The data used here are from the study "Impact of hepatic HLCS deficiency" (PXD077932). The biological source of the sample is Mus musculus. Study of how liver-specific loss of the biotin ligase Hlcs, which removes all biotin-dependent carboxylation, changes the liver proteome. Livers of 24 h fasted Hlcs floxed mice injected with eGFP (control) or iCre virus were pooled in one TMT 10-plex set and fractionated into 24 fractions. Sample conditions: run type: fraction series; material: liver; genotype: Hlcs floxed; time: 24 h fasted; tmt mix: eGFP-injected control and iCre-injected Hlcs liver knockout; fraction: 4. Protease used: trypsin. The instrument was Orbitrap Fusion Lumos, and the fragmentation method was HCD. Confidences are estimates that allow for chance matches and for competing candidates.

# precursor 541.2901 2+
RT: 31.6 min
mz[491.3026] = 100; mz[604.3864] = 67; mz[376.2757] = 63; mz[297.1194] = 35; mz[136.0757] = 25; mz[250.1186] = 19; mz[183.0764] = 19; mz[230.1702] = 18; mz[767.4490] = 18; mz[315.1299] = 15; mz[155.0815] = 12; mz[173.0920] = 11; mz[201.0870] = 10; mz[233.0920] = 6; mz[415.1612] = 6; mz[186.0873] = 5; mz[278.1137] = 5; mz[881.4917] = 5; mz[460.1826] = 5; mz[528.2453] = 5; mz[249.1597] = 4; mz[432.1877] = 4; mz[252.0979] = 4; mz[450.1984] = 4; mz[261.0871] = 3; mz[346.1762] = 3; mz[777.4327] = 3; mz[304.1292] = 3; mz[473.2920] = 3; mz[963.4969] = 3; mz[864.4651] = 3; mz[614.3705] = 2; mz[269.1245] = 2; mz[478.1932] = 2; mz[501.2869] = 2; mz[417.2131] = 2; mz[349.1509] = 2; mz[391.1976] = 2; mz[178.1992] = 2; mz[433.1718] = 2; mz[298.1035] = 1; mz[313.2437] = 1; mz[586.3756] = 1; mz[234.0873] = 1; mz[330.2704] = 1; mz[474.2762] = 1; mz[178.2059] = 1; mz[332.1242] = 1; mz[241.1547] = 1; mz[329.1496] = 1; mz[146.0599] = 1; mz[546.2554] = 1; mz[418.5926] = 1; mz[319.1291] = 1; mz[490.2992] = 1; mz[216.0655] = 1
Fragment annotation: 136.0757 -> imm Y, 173.0920 -> a2, 183.0764 -> b2-H2O, 186.0873 -> int. AN, 201.0870 -> b2, 230.1702 -> tag ion, 250.1186 -> int. NY-CO, 278.1137 -> int. NY, 297.1194 -> b3-H2O, 298.1035 -> b3-NH3, 315.1299 -> b3, 349.1509 -> int. ANY, 376.2757 -> y1, 391.1976 -> int. NYI, 450.1984 -> a4, 460.1826 -> b4-H2O, 473.2920 -> y2-H2O, 474.2762 -> y2-NH3, 478.1932 -> b4, 491.3026 -> y2, 586.3756 -> y3-H2O, 604.3864 -> y3, 767.4490 -> y4, 864.4651 -> y5-NH3, 881.4917 -> y5
Best candidate: EANYIDK[+229.1629]
Confidence: 99%
Molecular formula: C45[13C]4H77N10[15N]O16; Intensity explained: 84%; Bond coverage: 5 of 6; Protein match: Quinone oxidoreductase (Cryz, P47199); Neutral mass: 1080.566 Da; Stretches of unproven order: E1-A2